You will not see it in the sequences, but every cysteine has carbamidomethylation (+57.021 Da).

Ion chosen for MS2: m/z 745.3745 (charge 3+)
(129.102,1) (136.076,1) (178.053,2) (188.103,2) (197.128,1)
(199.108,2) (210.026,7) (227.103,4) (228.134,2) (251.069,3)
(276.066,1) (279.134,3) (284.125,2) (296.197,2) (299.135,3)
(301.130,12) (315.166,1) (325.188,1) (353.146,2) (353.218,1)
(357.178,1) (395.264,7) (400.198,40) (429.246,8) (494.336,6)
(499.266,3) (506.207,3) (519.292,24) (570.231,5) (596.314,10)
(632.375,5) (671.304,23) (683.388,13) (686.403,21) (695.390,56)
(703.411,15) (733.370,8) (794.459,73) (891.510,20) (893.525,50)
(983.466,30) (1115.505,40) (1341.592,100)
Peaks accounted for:
1115.505 y11
1341.592 y13
671.304 y13++
301.130 b2
400.198 b3
596.314 b5
695.390 b6
794.459 b7
893.525 b8
197.128 internal VP
199.108 internal PE-CO
227.103 internal PE
284.125 internal PEG
296.197 internal VPV
395.264 internal VPVV
494.336 internal PVVVV
136.076 immonium Y
Assignment: YHVPVVVVPEGSASDTHEQAI, probability 90%
Modifications: none
Formula: C99H152N26O33
Observed mass: 2233.102 Da
Termini: one end was not made by the enzyme

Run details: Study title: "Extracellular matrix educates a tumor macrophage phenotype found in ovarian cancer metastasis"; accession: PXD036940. Sample: Homo sapiens. Experimental condition: clinical group: ovarian cancer metastasis; extract: ECM enrichment, urea solubilization, trypsin digest. Cleavage enzyme: trypsin. MS used: Q Exactive.